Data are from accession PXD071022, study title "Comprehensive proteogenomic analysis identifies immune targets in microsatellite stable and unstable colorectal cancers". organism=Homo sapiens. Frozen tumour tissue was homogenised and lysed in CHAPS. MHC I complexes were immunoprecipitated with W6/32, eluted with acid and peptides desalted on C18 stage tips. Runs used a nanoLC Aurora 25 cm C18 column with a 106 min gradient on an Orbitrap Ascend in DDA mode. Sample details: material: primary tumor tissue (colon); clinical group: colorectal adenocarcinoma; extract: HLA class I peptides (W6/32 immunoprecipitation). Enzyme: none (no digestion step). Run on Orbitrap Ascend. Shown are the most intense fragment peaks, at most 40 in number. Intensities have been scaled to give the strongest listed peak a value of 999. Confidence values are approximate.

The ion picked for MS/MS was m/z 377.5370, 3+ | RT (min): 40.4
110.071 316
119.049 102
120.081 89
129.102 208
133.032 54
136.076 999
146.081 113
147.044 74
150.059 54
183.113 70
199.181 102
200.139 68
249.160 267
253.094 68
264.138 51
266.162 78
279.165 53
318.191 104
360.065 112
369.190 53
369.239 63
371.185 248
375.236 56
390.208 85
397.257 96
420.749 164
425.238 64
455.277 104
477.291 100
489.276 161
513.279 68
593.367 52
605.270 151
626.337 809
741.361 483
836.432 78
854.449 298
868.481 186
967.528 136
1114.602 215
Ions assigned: y(3) (375.236) | y(4) (489.276) | y(5) (626.337) | y(6) (741.361) | y(6)^2 (371.185) | y(7) (854.449) | y(8) (967.528) | y(7)-H2O (836.432) | a(2) (249.160) | internal-DH (253.094) | imm(H) (110.071) | imm(Y) (136.076)
Putative IDs:
* YIIDHNRTV (prob. 99%)
Mods: none; Elemental formula: C50H79N15O15; Monoisotopic mass: 1129.5880 Da; Mass error: +1.0 ppm; Backbone bonds with an ion: 6 of 8; Protein match: KICSTOR complex protein ITFG2 (ITFG2, Q969R8); Species: Homo sapiens; Order taken from the database: R7-V9